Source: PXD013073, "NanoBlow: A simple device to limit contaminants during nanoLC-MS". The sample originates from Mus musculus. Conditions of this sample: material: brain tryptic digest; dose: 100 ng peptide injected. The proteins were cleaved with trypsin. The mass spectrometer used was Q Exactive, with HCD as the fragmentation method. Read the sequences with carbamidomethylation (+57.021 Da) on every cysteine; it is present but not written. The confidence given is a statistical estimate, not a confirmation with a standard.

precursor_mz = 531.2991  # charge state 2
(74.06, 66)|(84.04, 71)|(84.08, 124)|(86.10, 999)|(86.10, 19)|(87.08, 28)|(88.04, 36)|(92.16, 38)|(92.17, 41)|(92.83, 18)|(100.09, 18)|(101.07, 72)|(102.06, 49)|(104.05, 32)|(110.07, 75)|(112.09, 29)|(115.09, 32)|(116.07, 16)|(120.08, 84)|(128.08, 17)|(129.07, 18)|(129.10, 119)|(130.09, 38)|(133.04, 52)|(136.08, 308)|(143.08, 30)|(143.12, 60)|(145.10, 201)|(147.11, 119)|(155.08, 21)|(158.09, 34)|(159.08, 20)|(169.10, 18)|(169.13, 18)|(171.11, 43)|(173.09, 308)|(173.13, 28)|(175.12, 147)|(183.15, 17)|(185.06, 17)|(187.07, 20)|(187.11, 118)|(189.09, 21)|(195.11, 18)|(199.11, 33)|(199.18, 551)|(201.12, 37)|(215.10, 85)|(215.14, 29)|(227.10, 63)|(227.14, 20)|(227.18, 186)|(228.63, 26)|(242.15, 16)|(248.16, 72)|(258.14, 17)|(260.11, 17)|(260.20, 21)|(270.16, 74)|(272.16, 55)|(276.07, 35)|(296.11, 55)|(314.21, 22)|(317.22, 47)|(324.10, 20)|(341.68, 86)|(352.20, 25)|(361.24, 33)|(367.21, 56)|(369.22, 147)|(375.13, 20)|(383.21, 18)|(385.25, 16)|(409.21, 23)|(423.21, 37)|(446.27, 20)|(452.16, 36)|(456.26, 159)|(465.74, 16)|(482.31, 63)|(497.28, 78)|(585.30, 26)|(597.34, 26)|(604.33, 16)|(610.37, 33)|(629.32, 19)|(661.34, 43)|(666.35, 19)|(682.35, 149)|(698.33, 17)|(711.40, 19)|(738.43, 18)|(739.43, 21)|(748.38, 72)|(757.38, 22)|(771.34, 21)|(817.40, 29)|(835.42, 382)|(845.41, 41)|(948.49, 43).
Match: LLSSGSAEGLK - almost certain
Mods: none | Intensity explained: 43% | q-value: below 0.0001 | Protein: IgLON family member 5 (Iglon5, Q8HW98) | Position in protein: 256-266 | Taxon: Mus musculus | Measured neutral mass: 1060.584 Da
Fragment ions:
84.04	imm. E-H2O
84.08	imm. K-NH3
86.10	imm. L/I
102.06	imm. E
129.10	y1-H2O
130.09	y1-NH3
147.11	y1
199.18	a2
227.18	b2
260.20	y2
314.21	b3
317.22	y3
409.21	y9-H2O 2+
446.27	y4
465.74	y10-H2O 2+
604.33	y6
661.34	y7
748.38	y8
817.40	y9-H2O
835.42	y9
948.49	y10